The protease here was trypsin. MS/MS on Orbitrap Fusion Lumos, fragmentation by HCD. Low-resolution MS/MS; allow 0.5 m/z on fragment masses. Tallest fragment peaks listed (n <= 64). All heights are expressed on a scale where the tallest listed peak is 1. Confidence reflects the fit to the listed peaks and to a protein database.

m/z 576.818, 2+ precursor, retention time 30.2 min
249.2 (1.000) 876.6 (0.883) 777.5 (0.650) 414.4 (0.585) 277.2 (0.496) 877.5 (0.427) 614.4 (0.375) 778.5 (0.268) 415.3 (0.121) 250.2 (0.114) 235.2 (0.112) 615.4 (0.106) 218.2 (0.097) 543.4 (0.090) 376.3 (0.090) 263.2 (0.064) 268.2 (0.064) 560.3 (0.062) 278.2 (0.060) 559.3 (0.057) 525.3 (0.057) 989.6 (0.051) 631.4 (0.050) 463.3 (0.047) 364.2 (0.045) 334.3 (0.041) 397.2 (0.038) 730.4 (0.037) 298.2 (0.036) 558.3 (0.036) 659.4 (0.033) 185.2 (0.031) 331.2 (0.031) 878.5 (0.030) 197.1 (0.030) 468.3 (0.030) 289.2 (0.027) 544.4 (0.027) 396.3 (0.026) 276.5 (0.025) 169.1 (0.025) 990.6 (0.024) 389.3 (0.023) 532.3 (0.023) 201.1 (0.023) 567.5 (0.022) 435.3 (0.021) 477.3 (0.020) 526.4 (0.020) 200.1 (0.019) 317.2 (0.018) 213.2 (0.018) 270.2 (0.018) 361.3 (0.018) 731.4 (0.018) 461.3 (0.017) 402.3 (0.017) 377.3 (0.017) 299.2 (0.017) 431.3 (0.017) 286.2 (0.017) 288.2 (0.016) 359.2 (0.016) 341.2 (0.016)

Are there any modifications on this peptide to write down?
No modification to report.

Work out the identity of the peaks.
y2-NH3	201.1
y2	218.2
a2	249.2
b2	277.2
b3	376.3
b3 13C	377.3
y7++	389.3
y4-H2O	396.3
y4-NH3	397.2
y4	414.4
y4 13C	415.3
y5-H2O	525.3
y5	543.4
y5 13C	544.4
y6	614.4
y6 13C	615.4
y7	777.5
y7 13C	778.5
y8	876.6
y8 13C	877.5
y9	989.6
y9 13C	990.6

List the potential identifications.
YIVYAEPVAK
Chance of being right: 99%

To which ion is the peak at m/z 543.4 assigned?
For m/z 543.4, the assignment is y5: the last 5 residues (EPVAK), charge 1+.

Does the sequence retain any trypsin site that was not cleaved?
No site was missed.

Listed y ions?
y2, y4, y5, y6, y7, y8 and y9.

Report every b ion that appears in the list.
b2 and b3.